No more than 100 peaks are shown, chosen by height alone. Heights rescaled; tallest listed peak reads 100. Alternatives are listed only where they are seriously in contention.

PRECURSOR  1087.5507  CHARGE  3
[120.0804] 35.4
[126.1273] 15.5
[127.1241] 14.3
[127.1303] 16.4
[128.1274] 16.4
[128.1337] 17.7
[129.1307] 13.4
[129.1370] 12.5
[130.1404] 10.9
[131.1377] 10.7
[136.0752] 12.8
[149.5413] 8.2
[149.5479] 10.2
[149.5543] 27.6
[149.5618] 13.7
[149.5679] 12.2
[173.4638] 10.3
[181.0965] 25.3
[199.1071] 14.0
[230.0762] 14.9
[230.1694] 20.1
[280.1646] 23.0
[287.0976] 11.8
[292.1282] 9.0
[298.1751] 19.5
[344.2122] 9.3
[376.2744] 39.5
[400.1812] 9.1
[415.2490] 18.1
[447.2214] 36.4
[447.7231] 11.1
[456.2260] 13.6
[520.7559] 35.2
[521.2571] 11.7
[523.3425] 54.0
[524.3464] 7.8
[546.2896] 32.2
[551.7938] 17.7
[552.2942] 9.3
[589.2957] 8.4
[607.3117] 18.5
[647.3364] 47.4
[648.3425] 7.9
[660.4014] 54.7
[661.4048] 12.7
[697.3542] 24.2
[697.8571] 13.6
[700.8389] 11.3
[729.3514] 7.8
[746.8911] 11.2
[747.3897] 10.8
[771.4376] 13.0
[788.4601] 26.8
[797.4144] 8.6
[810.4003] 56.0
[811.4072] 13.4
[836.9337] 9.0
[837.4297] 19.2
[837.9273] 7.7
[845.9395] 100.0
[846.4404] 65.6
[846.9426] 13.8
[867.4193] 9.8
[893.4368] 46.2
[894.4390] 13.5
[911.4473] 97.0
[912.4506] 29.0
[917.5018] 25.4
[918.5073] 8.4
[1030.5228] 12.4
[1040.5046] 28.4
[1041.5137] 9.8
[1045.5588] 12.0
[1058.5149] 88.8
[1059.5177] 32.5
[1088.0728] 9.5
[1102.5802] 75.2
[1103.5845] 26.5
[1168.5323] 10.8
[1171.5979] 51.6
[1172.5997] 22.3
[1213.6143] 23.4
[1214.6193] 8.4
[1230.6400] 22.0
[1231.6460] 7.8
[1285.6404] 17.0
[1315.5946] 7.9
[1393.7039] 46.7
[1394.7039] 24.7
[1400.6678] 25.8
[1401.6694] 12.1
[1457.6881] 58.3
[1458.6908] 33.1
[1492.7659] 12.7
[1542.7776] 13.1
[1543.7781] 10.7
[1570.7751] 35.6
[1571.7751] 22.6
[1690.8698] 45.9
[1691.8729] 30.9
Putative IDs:
1. [+229.1629]-NAMTYTFLNDGIPTVYQGQEQHFK[+229.1629]: 99%
Formula: C142[13C]8H224N34[15N]2O43S
Calculated mass: 3259.6378 Da
Error: -2.3 ppm
Explained intensity: 89%
Protein: alpha-amylase (CTHT_0020660, G0S3D9)
Protein positions: 336-359
Species: Chaetomium thermophilum
Order taken from the database: none
Peak labels: 120.0804 imm(F), 126.1273 reporter, 127.1241 reporter, 127.1303 reporter, 128.1274 reporter, 128.1337 reporter, 129.1307 reporter, 129.1370 reporter, 130.1404 reporter, 131.1377 reporter, 136.0752 imm(Y), 181.0965 PT-H2O internal, 199.1071 PT internal, 230.0762 ND internal, 230.1694 intact tag, 280.1646 PTV-H2O internal, 287.0976 NDG internal, 292.1282 YQ internal, 298.1751 PTV internal, 344.2122 b1, 376.2744 y1, 400.1812 LNDG internal, 415.2490 b2, 523.3425 y2, 524.3464 y2 isotope, 546.2896 b3, 551.7938 y7++, 552.2942 y7++ isotope, 589.2957 PTVYQ internal, 607.3117 y8-NH3++, 647.3364 b4, 648.3425 b4 isotope, 660.4014 y3, 661.4048 y3 isotope, 697.3542 y9++, 697.8571 y9++ isotope, 746.8911 y10++, 747.3897 y10++ isotope, 771.4376 y4-NH3, 788.4601 y4, 797.4144 y11++, 810.4003 b5, 811.4072 b5 isotope, 836.9337 y12-H2O++, 837.4297 y12-NH3++, 837.9273 y12-NH3++ isotope, 845.9395 y12++, 846.4404 y12++ isotope, 846.9426 y12++ 2nd isotope, 893.4368 b6-H2O, 894.4390 b6-H2O isotope, 911.4473 b6, 912.4506 b6 isotope, 917.5018 y5, 918.5073 y5 isotope, 1030.5228 a7, 1040.5046 b7-H2O, 1041.5137 b7-H2O isotope, 1045.5588 y6, 1058.5149 b7, 1059.5177 b7 isotope, 1102.5802 y7, 1103.5845 y7 isotope, 1171.5979 b8, 1172.5997 b8 isotope, 1213.6143 y8-NH3, 1214.6193 y8-NH3 isotope, 1230.6400 y8, 1231.6460 y8 isotope, 1285.6404 b9, 1393.7039 y9, 1394.7039 y9 isotope, 1400.6678 b10, 1401.6694 b10 isotope, 1457.6881 b11, 1458.6908 b11 isotope, 1492.7659 y10, 1542.7776 a12, 1543.7781 a12 isotope, 1570.7751 b12, 1571.7751 b12 isotope, 1690.8698 y12, 1691.8729 y12 isotope

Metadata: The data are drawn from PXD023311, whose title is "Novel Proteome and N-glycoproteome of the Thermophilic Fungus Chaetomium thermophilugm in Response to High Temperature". Sample origin: Thermochaetoides thermophila. Experimental condition: strain: CGMCC 3.17990; material: mycelium; medium: CCM medium; time: 3 days growth; temperature: 30, 50 and 55 °C mixed in one TMT set; fraction: 11. The sample was digested using trypsin. Acquired on Q Exactive Plus with HCD.